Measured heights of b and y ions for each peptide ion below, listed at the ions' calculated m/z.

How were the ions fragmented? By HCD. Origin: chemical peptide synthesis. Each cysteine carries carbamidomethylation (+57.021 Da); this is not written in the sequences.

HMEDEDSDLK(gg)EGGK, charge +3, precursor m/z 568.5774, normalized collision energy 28
147.11 13 y1
204.13 7 y2
261.16 38 y3
269.11 20 b2
316.67 7 y5^2
321.61 7 b5^2
373.21 25 y6^2
379.13 8 b6^2
390.20 54 y4
398.15 6 b3
430.73 13 y7^2
474.24 25 y8^2
513.18 28 b4
531.76 7 y9^2
632.34 100 y5
642.22 38 b5
718.31 5 y12^2
745.42 44 y6
757.25 79 b6
783.83 8 y13^2
844.28 16 b7
860.45 31 y7
947.48 19 y8
959.30 90 b8
1072.39 25 b9

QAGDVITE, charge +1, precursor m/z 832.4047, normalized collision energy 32
148.06 5 y1
200.10 34 b2
249.11 32 y2
257.12 12 b3
362.19 10 y3
372.15 100 b4
471.22 98 b5
584.30 22 b6
685.35 12 b7

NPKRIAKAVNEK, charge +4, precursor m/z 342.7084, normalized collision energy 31
147.11 17 y1
276.16 9 y2
386.24 5 y10^3
390.20 18 y3
418.59 100 y11^3
440.28 4 b8^2
489.27 15 y4
489.81 6 b9^2
514.81 8 y9^2
560.30 20 y5
578.86 28 y10^2
688.40 4 y6

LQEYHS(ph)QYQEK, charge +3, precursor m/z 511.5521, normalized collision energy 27
147.11 70 y1
242.15 49 b2
276.16 25 y2
336.16 12 b5^2
500.20 65 y7^2
581.73 63 y8^2
646.25 100 y9^2
710.28 45 y10^2
862.33 24 y6

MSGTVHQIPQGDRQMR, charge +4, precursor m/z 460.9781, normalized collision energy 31
175.12 12 y1
219.08 7 b2
295.66 10 y4^2
329.83 3 y8^3
381.69 3 y6^2
434.22 3 y3
445.72 2 y7^2
455.90 69 y11^3
488.92 10 y12^3
494.24 63 y8^2
522.60 8 y13^3
540.27 1 b10^2
541.61 29 y14^3
550.79 41 y9^2
570.62 100 y15^3
590.32 7 y4
614.81 77 y10^2
683.34 79 y11^2
732.88 13 y12^2
768.37 4 b14^2
783.40 3 y13^2
987.48 1 y8